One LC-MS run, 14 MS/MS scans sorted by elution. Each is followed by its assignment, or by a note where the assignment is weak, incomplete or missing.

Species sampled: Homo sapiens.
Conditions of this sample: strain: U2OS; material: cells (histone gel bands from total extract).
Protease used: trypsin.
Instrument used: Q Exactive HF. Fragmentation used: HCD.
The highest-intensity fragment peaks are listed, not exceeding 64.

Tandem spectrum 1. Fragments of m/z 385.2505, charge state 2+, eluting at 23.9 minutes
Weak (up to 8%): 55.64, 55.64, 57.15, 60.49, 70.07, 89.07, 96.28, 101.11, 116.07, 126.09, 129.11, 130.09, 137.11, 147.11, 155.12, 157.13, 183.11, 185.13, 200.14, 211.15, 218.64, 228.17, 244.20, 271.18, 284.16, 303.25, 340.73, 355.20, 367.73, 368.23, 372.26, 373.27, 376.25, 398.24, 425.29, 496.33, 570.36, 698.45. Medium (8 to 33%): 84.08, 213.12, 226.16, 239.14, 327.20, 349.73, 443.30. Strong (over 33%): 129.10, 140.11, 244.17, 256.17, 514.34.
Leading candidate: AK[Propionyl]AAKPK
Chance of being right: 90%
Monoisotopic mass: 768.4858 Da | Protein: Histone H1.4 (H1-4, P10412)
Identified fragments: 70.07 imm. P, 84.08 imm. K-17, 101.11 imm. K, 129.10 y1-18, 130.09 y1-17, 147.11 y1, 200.14 AK internal, 226.16 y2-18, 228.17 a2, 239.14 b2-17, 244.17 y2, 256.17 b2, 271.18 AAK internal, 327.20 b3, 349.73 y6^2, 368.23 AAKP internal, 372.26 y3, 376.25 prec-18^2, 398.24 b4, 425.29 y4-18, 443.30 y4, 514.34 y5, 698.45 y6

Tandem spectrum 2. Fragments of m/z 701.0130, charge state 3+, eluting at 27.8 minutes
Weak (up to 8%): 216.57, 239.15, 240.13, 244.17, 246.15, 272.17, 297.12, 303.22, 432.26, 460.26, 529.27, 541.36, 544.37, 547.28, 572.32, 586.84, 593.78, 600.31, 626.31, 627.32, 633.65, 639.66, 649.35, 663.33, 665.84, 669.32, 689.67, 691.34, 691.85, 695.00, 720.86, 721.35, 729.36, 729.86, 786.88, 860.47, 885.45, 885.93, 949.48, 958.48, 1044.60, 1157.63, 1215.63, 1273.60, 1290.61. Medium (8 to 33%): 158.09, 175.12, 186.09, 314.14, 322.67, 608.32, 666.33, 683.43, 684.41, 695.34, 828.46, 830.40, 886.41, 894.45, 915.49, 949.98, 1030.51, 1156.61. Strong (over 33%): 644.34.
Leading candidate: NAQKSNQNGKDSK[Carbamidomethyl]PSSTPR
Chance of being right: 15%
Other candidates: NAQKSNQNGK[Carbamidomethyl]DSKPSSTPR (15%)
Identified fragments (first sequence): 158.09 a2, 175.12 y1, 186.09 b2, 272.17 y2, 297.12 b3-17, 314.14 b3, 322.67 y6^2, 529.27 b5, 547.28 y5, 600.31 y11-17^2, 644.34 y6, 665.84 y12^2, 695.00 prec-18^3, 695.34 prec-17^3, 720.86 y13-18^2, 721.35 y13-17^2, 729.36 b13^2, 729.86 y13^2, 786.88 y14^2, 830.40 y15^2, 885.45 y16-18^2, 885.93 y16-17^2, 894.45 y16^2, 949.48 y17-18^2, 949.98 y17-17^2, 958.48 y17^2

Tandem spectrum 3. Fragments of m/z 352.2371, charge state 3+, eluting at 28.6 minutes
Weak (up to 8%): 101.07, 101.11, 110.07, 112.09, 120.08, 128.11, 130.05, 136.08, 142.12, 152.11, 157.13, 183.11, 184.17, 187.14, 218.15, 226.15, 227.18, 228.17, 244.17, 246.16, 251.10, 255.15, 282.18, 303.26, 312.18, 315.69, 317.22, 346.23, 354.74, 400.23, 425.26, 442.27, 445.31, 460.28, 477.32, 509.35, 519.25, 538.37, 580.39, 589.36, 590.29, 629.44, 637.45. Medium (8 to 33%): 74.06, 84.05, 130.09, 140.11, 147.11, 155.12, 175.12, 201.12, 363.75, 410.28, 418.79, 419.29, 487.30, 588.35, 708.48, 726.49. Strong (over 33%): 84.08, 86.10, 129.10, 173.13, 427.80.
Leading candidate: TVKPK[Propionyl]KVAK
Chance of being right: 85%
Monoisotopic mass: 1053.6910 Da | Protein: Histone H1.1 (H1-1, Q02539)
Identified fragments: 74.06 y1^2, 84.08 imm. K-17, 101.11 imm. K, 129.10 y1-18, 130.09 y1-17, 147.11 y1, 173.13 a2, 183.11 b2-18, 201.12 b2, 218.15 y2, 317.22 y3, 346.23 prec-18^3, 363.75 y6^2, 410.28 b7-18^2, 419.29 b7^2, 427.80 y7^2, 445.31 y4, 509.35 VKPK[Propionyl] internal, 538.37 KPK[Propionyl]K internal, 580.39 PK[Propionyl]KVA internal, 629.44 y5, 726.49 y6

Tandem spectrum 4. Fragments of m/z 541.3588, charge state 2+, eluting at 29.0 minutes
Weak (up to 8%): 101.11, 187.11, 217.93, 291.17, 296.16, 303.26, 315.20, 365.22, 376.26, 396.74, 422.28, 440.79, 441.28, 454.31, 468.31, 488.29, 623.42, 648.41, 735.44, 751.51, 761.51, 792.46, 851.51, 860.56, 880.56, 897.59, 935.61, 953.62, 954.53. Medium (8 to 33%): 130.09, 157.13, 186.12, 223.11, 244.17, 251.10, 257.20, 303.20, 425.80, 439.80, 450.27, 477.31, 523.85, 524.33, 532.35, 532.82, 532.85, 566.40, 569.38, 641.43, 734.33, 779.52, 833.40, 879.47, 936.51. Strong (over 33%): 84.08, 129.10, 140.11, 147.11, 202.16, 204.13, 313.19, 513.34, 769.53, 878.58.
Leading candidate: K[Propionyl]QKKPLVGK
Chance of being right: 90%
Monoisotopic mass: 1080.7019 Da | Protein: Large ribosomal subunit protein uL4 (RPL4, P36578)
Identified fragments: 84.08 imm. K-17, 101.11 imm. K, 129.10 y1-18, 130.09 y1-17, 147.11 y1, 157.13 a1, 186.12 y2-18, 187.11 y2-17, 204.13 y2, 257.20 KK internal, 296.16 b2-17, 303.20 y3, 313.19 b2, 439.80 b7^2, 441.28 b3, 468.31 b8^2, 513.34 y5, 532.35 prec-18^2, 532.85 prec-17^2, 569.38 b4, 641.43 y6, 761.51 b6-18, 769.53 y7, 779.52 b6, 878.58 b7, 880.56 y8-17, 897.59 y8, 935.61 b8

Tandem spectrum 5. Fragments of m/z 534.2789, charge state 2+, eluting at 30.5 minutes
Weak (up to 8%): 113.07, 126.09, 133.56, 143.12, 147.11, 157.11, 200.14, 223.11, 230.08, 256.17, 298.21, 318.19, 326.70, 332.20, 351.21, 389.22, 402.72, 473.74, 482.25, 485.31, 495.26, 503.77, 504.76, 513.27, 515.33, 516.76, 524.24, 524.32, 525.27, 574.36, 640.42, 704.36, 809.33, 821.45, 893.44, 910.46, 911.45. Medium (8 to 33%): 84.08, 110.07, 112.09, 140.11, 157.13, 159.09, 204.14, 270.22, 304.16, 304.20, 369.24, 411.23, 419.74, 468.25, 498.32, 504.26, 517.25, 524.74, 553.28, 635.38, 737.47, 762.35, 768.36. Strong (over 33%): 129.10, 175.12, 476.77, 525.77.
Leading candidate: DNWHK[Propionyl]RR
Chance of being right: 90%
Monoisotopic mass: 1066.5421 Da | Protein: Small ribosomal subunit protein eS8 (RPS8, P62241)
Identified fragments: 110.07 imm. H, 112.09 imm. R-17, 157.11 y1-18, 159.09 imm. W, 175.12 y1, 230.08 b2, 318.19 y4-17^2, 326.70 y4^2, 411.23 y5-17^2, 419.74 y5^2, 468.25 y6-17^2, 476.77 y6^2, 498.32 y3-17, 525.77 prec-17^2, 635.38 y4-17, 821.45 y5-17, 893.44 b6

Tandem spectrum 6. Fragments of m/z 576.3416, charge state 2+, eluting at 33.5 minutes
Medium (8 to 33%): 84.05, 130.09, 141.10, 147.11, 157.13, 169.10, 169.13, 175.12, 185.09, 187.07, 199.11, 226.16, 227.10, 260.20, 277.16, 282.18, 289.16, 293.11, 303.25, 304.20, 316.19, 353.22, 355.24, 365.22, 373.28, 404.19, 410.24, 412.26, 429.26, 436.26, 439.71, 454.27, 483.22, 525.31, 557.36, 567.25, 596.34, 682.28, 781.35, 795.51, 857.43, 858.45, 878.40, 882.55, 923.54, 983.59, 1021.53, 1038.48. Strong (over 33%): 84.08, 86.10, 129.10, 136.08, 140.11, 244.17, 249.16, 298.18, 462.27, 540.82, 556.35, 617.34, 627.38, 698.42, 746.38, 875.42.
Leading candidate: APTK[Propionyl]AAPK[Propionyl]QK
Chance of being right: 90%
Monoisotopic mass: 1150.6710 Da | Protein: Large ribosomal subunit protein eL24 (RPL24, P83731)
Identified fragments: 84.05 imm. Q-17, 84.08 imm. K-17, 129.10 y1-18, 130.09 y1-17, 141.10 a2, 147.11 y1, 169.10 b2, 353.22 APK[Propionyl] internal, 410.24 PK[Propionyl]Q internal, 436.26 b4-18, 454.27 b4, 525.31 b5, 540.82 y9^2, 556.35 y4, 596.34 b6, 627.38 y5, 698.42 y6, 882.55 y7, 983.59 y8

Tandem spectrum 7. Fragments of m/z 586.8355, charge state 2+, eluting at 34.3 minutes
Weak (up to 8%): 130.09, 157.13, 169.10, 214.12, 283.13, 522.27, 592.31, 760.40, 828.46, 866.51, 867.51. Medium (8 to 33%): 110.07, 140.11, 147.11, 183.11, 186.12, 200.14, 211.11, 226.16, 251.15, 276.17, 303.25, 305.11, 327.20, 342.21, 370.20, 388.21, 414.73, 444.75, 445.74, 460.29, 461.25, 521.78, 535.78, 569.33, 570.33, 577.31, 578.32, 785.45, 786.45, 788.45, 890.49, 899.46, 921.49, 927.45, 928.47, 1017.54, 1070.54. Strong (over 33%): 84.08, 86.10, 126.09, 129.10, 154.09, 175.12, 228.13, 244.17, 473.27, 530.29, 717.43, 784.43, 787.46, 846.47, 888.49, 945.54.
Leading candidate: LNVEEKK[Propionyl]TR
Chance of being right: 85%
Monoisotopic mass: 1171.6561 Da
Identified fragments: 84.08 imm. K-17, 86.10 imm. L/I, 175.12 y1, 200.14 a2, 211.11 b2-17, 228.13 b2, 276.17 y2, 327.20 b3, 414.73 y6-18^2, 460.29 y3, 473.27 y7^2, 521.78 y8-17^2, 530.29 y8^2, 578.32 prec-17^2, 717.43 y5, 828.46 y6-18, 846.47 y6, 945.54 y7

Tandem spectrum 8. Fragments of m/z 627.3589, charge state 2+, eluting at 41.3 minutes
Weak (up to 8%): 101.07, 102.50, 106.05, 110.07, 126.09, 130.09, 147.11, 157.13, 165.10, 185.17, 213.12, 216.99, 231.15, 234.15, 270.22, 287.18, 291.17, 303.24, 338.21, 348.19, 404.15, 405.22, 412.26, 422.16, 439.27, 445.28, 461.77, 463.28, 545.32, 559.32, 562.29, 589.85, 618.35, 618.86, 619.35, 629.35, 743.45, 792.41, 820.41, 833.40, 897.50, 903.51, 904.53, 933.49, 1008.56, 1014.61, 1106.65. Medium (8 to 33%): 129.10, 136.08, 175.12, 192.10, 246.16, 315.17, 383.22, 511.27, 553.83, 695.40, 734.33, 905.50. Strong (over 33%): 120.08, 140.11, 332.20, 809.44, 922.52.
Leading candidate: FK[Propionyl]INK[Propionyl]QHAR
Chance of being right: 90%
Monoisotopic mass: 1252.7040 Da | Protein: Histone acetyltransferase type B catalytic subunit (HAT1, O14929)
Identified fragments: 101.07 imm. Q, 110.07 imm. H, 120.08 imm. F, 175.12 y1, 246.16 y2, 315.17 b2-17, 332.20 b2, 383.22 y3, 405.22 y6^2, 412.26 K[Propionyl]IN internal, 445.28 b3, 461.77 y7^2, 511.27 y4, 545.32 y8-17^2, 553.83 y8^2, 618.35 prec-18^2, 695.40 y5, 743.45 b5, 792.41 y6-17, 809.44 y6, 905.50 y7-17, 922.52 y7, 1008.56 b7, 1106.65 y8

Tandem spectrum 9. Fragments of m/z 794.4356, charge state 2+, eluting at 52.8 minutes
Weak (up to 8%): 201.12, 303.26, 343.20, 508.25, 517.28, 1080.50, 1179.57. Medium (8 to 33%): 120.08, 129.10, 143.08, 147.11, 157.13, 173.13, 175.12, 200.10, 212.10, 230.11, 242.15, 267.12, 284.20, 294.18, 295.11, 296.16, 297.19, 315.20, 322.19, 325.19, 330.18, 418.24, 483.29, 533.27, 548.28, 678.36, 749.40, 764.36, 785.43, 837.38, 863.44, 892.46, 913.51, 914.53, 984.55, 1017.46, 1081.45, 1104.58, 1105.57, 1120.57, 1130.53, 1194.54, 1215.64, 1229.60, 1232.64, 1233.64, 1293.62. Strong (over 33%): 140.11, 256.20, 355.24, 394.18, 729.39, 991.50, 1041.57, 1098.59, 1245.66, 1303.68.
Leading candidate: K[Propionyl]VAQIQNAGLGEFR via the M+1 peak
Chance of being right: 75%
Identified fragments: 120.08 imm. F, 157.13 a1, 175.12 y1, 242.15 AGL internal, 256.20 a2, 284.20 b2, 322.19 y2, 355.24 b3, 483.29 b4, 508.25 y4, 678.36 y6, 749.40 y7, 785.43 prec-17^2, 863.44 y8, 991.50 y9, 1104.58 y10, 1232.64 y11, 1233.64 y11+i, 1303.68 y12

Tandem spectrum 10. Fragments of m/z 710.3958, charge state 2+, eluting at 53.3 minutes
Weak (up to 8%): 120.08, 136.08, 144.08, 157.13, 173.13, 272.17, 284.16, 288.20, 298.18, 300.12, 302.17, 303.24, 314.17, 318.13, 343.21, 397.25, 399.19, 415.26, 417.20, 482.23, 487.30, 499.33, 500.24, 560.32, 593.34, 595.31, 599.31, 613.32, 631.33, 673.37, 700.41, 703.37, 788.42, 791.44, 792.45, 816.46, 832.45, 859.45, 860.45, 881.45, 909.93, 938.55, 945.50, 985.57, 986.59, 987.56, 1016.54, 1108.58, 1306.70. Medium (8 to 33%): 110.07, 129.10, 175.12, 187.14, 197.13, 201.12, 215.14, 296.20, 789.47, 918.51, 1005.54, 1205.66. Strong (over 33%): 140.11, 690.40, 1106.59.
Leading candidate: ITVTSEVPFSK[Propionyl]R
Chance of being right: 90%
Monoisotopic mass: 1418.7769 Da | Protein: Large ribosomal subunit protein eL22 (RPL22, P35268)
Identified fragments: 120.08 imm. F, 173.13 TV-28 internal, 175.12 y1, 187.14 a2, 197.13 b2-18, 201.12 TV internal, 215.14 b2, 284.16 TVT-18 internal, 296.20 b3-18, 300.12 TSE-18 internal, 302.17 TVT internal, 318.13 TSE internal, 397.25 b4-18, 415.26 b4, 417.20 VTSE internal, 593.34 y4, 613.32 b6-18, 631.33 b6, 673.37 y5-17, 690.40 y5, 789.47 y6, 918.51 y7, 1005.54 y8, 1106.59 y9, 1205.66 y10, 1306.70 y11

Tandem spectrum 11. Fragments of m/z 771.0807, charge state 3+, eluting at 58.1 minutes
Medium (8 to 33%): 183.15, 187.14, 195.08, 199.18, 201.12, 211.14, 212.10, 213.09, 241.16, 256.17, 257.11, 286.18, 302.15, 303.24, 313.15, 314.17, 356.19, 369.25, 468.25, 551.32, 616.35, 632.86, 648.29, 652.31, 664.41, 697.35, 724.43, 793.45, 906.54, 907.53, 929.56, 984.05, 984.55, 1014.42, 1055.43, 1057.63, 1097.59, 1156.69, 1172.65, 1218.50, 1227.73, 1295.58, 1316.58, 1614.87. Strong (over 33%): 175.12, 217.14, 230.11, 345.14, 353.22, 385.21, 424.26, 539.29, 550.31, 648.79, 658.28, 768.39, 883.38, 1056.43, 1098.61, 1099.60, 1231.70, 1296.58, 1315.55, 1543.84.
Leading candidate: TQDPAK[Propionyl]APNTPDILEIEFKK
Chance of being right: 40%
Identified fragments: 212.10 b2-18, 213.09 b2-17, 230.11 b2, 313.15 PNT internal, 345.14 b3, 353.22 PAK[Propionyl] internal, 424.26 PAK[Propionyl]A internal, 468.25 DPAK[Propionyl] internal, 551.32 y4, 616.35 y10^2, 664.41 y5, 697.35 b6, 768.39 b7, 793.45 y6, 906.54 y7, 984.05 y17^2, 984.55 y17^2+i, 1231.70 y10, 1543.84 y13, 1614.87 y14

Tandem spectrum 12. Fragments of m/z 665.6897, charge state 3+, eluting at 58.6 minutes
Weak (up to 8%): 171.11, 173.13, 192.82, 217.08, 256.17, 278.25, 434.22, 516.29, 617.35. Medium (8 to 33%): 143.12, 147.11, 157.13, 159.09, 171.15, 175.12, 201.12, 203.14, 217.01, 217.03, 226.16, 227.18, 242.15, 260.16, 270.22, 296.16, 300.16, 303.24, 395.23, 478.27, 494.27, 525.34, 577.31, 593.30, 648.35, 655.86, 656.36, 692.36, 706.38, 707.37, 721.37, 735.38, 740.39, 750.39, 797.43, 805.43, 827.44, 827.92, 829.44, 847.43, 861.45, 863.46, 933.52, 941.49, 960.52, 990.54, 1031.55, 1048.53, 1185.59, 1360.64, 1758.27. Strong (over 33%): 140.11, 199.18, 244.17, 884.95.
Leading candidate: IIDK[Propionyl]NGIHDLDNISFPK
Chance of being right: 90%
Monoisotopic mass: 1994.0473 Da | Protein: Proteasome subunit beta type-2 (PSMB2, P49721)
Identified fragments: 147.11 y1, 199.18 a2, 226.16 y2-18, 227.18 b2, 244.17 y2, 478.27 y4, 593.30 y10^2, 735.38 y13^2, 750.39 b13-18^2, 827.44 y14^2, 884.95 y15^2, 933.52 y8, 941.49 y16^2, 1048.53 y9, 1185.59 y10

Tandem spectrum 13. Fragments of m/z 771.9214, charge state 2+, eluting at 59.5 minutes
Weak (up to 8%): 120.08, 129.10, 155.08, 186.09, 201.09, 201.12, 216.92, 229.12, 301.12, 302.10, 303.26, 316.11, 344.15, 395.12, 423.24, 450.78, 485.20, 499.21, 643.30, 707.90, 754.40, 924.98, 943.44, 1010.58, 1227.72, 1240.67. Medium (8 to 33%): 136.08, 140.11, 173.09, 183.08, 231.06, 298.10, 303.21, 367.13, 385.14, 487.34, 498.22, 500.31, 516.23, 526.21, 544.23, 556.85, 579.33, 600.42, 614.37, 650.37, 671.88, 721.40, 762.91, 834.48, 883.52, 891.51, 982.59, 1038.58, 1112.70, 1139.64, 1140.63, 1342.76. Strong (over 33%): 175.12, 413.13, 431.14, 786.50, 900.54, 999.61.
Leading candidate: EADDIVNWLK[Propionyl]KR
Chance of being right: 85%
Monoisotopic mass: 1541.8202 Da | Protein: Protein disulfide-isomerase (P4HB, P07237)
Identified fragments: 173.09 a2, 175.12 y1, 183.08 b2-18, 201.09 b2, 201.12 DI-28 internal, 229.12 DI internal, 231.06 DD internal, 298.10 b3-18, 302.10 ADD internal, 303.21 y2, 316.11 b3, 344.15 DDI internal, 413.13 b4-18, 431.14 b4, 450.78 y6^2, 487.34 y3, 500.31 y7^2, 516.23 a5, 526.21 b5-18, 544.23 b5, 556.85 y8^2, 600.42 y4, 614.37 y9^2, 643.30 b6, 671.88 y10^2, 762.91 prec-18^2, 786.50 y5, 883.52 y6-17, 900.54 y6, 982.59 y7-17, 999.61 y7, 1112.70 y8, 1227.72 y9, 1342.76 y10

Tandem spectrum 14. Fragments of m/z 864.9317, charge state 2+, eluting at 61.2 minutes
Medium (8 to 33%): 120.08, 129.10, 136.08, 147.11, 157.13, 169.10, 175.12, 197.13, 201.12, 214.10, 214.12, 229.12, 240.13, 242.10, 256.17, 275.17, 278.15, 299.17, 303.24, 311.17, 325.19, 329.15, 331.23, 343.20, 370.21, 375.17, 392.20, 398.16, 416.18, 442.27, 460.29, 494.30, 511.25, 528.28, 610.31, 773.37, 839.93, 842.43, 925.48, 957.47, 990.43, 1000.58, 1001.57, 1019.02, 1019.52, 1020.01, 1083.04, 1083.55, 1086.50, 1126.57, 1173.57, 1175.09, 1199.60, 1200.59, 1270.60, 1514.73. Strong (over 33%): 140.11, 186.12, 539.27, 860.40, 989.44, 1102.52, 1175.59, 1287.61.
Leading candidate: NVDSILEDYANYK[Propionyl]K via the M+1 peak
Chance of being right: 90%
Monoisotopic mass: 1726.8414 Da | Protein: Mortality factor 4-like protein 1 (MORF4L1, Q9UBU8)
Identified fragments: 129.10 y1-18, 136.08 imm. Y, 147.11 y1, 186.12 a2, 214.12 b2, 329.15 b3, 331.23 y2, 398.16 b4-18, 416.18 b4, 494.30 y3, 511.25 b5-18, 842.43 y6, 957.47 y7, 1086.50 y8, 1102.52 b10-18, 1199.60 y9, 1514.73 y12